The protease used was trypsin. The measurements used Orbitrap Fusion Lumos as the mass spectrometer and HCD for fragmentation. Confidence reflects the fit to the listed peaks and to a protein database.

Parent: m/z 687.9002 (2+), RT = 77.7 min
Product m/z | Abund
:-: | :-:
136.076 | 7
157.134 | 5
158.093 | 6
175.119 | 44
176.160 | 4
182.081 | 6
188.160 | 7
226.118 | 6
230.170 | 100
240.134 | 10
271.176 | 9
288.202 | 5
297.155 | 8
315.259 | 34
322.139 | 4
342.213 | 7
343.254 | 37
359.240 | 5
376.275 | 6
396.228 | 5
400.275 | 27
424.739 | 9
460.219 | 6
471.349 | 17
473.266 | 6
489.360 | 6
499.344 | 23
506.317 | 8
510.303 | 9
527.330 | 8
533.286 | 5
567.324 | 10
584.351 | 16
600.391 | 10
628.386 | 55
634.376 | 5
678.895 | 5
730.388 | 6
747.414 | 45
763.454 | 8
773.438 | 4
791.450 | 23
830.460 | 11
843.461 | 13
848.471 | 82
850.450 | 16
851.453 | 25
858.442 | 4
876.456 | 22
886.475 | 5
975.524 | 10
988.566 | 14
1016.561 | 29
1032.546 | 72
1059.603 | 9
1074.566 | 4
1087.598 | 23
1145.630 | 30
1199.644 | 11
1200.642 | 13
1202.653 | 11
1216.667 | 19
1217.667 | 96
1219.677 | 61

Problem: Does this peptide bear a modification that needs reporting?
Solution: Yes, a TMT 6/10/11-plex tag on the N-terminus.

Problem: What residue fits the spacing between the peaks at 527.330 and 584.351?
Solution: The gap comes to 57.021. The residue that fits is glycine (G), residue mass 57.021.

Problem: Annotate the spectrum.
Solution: {"y1": 175.119, "y2": 288.202, "y3": 359.240, "y5": 527.330, "y6": 584.351, "y7": 747.414, "y8": 876.456, "y9": 975.524, "y10": 1032.546, "b1": 343.254, "b2": 400.275, "b3": 499.344, "b4": 628.386, "b5": 791.450, "b6": 848.471, "b8": 1016.561, "b9": 1087.598, "y1-NH3": 158.093, "y2-NH3": 271.176, "y3-NH3": 342.213, "y5-NH3": 510.303, "y6-NH3": 567.324, "y7-NH3": 730.388, "y8-H2O": 858.442, "b5-H2O": 773.438, "b6-H2O": 830.460, "a1": 315.259, "a3": 471.349, "a4": 600.391, "a5": 763.454, "a8": 988.566, "a9": 1059.603, "prec-H2O++": 678.895, "int. GPA": 226.118, "int. PAA": 240.134, "int. GPAA": 297.155, "imm. Y": 136.076, "whole tag": 230.170}

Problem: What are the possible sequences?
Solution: [TMT6plex]-LGVEYGPAAIR (high)

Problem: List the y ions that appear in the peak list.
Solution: y1, y2, y3, y5, y6, y7, y8, y9 and y10.

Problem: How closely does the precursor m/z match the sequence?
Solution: The m/z calculates to 687.9008, so the error is -0.8 ppm.

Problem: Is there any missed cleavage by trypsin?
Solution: It has none.

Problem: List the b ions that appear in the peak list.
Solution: b1, b2, b3, b4, b5, b6, b8 and b9.